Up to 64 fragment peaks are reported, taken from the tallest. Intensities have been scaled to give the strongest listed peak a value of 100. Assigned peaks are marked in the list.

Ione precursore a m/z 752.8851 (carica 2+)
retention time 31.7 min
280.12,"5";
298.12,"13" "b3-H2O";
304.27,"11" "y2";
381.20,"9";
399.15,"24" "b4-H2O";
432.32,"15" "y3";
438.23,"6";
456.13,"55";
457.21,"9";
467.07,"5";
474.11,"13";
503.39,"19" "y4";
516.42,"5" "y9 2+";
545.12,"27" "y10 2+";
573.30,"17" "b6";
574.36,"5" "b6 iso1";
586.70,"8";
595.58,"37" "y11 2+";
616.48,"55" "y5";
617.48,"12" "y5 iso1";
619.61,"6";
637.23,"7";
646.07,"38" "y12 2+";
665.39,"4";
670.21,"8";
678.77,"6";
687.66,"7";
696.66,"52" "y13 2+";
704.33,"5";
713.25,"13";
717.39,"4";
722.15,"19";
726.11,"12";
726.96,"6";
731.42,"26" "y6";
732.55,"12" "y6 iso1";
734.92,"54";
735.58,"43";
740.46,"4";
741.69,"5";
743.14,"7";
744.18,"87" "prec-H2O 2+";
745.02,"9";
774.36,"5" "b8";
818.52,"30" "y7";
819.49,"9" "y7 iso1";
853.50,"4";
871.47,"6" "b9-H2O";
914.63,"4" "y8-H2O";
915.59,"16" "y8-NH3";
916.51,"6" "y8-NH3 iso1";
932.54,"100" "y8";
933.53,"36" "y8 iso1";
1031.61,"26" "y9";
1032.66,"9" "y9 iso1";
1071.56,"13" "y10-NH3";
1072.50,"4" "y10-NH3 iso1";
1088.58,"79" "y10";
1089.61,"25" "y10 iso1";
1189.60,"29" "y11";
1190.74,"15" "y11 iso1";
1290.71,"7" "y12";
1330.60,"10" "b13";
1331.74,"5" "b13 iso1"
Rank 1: (ac)-ATTTGVNSDLAKER, 99%
Monoisotopic mass: 1503.7529 Da
Intensity explained: 73%
Bonds covered: 13 of 13
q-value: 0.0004
Measured neutral mass: 1503.756 Da

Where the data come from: Biological source: Magallana gigas. Sample conditions: material: gill mitochondria. For digestion, trypsin was used. Fragment ions were generated by CID. The fragment scans are low resolution (about ±0.5 m/z).